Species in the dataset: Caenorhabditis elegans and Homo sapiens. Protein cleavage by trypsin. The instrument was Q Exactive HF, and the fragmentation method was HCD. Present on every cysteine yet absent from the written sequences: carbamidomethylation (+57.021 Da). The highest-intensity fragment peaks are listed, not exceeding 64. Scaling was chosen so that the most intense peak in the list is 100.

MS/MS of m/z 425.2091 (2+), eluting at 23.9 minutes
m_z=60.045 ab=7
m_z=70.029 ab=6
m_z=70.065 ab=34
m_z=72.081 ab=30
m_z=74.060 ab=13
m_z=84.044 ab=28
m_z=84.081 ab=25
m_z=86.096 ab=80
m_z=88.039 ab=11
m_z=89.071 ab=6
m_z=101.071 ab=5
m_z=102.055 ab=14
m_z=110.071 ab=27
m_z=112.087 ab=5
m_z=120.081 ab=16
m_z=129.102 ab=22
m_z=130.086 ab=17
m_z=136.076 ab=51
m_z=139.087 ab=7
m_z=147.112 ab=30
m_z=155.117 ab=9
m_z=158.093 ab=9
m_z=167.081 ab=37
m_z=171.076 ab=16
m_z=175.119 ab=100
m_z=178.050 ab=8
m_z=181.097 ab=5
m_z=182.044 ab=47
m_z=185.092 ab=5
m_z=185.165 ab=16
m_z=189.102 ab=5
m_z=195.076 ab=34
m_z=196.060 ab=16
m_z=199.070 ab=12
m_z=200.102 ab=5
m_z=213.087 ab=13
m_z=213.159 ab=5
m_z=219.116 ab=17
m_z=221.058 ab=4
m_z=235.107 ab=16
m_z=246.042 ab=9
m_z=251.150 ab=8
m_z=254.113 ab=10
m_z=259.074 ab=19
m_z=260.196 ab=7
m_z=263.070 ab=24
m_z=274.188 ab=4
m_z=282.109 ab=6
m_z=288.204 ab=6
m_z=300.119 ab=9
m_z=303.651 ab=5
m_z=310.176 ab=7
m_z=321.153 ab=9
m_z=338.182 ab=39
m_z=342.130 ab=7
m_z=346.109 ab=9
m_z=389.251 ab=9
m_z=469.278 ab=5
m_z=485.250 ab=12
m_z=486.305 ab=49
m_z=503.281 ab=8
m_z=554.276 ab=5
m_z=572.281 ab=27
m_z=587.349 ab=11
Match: DM[+15.9949]TPTIR
Posterior probability: 99%
PTMs: oxidation on M2; Calculated monoisotopic mass: 848.4062 Da; Error: -3.0 ppm; Bonds covered: 5 of 6; Protein: Receptor-binding cancer antigen expressed on SiSo cells (EBAG9, O00559); Position in protein: 97-103; Residues whose order the peaks leave open: D1-M2
Ions assigned: [(175.119, "y1"), (86.096, "imm. L/I"), (486.305, "y4"), (70.065, "imm. P"), (263.070, "b2"), (74.060, "imm. T"), (199.070, "b2-CH4SO"), (587.349, "y5"), (88.039, "a1"), (346.109, "b3-H2O"), (389.251, "y3"), (300.119, "b3-CH4SO"), (158.093, "y1-NH3"), (288.204, "y2"), (469.278, "y4-NH3"), (112.087, "imm. R-NH3")]